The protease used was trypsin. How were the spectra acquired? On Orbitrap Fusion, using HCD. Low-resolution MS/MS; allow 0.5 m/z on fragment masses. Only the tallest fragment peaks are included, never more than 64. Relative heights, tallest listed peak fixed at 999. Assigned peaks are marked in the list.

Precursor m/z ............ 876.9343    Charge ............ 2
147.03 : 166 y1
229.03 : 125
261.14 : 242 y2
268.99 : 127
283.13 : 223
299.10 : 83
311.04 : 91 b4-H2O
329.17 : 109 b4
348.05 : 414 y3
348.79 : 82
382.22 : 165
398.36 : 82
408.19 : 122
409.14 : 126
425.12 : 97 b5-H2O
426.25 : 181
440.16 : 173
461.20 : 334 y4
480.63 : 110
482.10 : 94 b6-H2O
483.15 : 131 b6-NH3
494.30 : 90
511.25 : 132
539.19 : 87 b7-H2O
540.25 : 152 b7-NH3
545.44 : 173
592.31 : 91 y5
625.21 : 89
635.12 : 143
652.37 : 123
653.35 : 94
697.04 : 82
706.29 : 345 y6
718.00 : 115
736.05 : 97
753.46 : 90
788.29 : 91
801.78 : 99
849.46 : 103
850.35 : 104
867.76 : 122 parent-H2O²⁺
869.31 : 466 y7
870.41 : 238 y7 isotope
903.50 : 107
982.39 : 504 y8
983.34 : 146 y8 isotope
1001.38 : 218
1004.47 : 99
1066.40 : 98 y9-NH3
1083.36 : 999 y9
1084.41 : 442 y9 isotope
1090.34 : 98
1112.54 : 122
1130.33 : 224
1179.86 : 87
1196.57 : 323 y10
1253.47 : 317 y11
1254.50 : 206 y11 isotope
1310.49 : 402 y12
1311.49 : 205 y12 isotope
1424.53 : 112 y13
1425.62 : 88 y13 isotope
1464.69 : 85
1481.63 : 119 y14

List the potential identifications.
* GDVGNGGLTLYNMLSNK, probability 99%

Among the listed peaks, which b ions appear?
b4.

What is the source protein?
Copper amine oxidase domain protein (HMPREF0389_01545, D6GTV6), residues 210 to 226.

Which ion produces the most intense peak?
That peak, m/z 1083.36, is y9: the last 9 residues (TLYNMLSNK), charge 1+.